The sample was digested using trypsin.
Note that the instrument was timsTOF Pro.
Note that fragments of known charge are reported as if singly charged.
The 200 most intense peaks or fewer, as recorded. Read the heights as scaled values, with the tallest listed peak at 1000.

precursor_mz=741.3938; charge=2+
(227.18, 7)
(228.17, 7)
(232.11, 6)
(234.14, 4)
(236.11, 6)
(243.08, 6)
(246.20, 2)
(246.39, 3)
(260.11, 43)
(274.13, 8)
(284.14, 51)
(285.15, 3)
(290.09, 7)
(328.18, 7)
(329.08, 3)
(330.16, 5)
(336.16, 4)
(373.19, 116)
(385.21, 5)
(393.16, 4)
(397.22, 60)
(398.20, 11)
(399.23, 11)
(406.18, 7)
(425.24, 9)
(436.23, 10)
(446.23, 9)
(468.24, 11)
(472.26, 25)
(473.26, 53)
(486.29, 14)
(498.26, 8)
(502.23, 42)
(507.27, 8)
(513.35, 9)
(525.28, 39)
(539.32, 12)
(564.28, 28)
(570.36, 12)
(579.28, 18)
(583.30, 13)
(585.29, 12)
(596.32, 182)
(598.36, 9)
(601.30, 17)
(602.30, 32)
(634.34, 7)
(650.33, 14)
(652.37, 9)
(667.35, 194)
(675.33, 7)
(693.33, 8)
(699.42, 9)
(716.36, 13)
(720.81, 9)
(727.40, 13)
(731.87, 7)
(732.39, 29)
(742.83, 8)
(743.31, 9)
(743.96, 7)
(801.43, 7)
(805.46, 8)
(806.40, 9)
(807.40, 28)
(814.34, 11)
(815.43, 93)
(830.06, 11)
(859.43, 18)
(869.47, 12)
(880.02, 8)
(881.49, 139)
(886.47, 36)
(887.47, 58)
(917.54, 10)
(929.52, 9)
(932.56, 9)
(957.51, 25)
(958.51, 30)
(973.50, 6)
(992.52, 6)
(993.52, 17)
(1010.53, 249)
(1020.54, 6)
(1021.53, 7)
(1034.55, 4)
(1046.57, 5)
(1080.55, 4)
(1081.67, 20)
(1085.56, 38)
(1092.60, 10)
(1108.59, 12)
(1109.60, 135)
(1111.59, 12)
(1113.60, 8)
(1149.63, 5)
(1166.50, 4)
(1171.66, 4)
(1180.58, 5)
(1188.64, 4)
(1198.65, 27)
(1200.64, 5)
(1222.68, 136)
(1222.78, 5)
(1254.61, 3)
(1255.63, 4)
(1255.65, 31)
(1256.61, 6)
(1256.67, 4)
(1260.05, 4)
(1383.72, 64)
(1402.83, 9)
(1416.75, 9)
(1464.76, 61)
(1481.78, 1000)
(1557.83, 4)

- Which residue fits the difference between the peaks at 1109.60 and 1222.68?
  The spacing comes out at 113.08. That corresponds to leucine or isoleucine (L/I), residue mass 113.08.

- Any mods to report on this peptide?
  Yes. Present: carbamidomethylation on C2 and hydroxyisobutyrylation on K6.

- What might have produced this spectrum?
    VC[+57.0215]LVEK[+86.0368]AAQIGAH (90%)

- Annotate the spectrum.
  284.14 = y3 | 397.22 = y4 | 525.28 = y5 | 596.32 = y6 | 667.35 = y7 | 881.49 = y8 | 1010.53 = y9 | 1109.60 = y10 | 1222.68 = y11 | 260.11 = b2 | 373.19 = b3 | 472.26 = b4 | 601.30 = b5 | 815.43 = b6 | 886.47 = b7 | 957.51 = b8 | 1085.56 = b9 | 1198.65 = b10 | 579.28 = y6-NH3 | 650.33 = y7-NH3 | 992.52 = y9-H2O | 232.11 = a2 | 929.52 = a8 | 732.39 = parent-H2O++ | 1481.78 = parent | 502.23 = int(C[+57.0215]LVE) | 958.51 = b8 13C

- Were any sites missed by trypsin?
  Zero missed sites.

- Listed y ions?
  y3, y4, y5, y6, y7, y8, y9, y10 and y11.

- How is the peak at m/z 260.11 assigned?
  Assignment for m/z 260.11: b2, i.e. the first 2 residues (VC), charge 1+.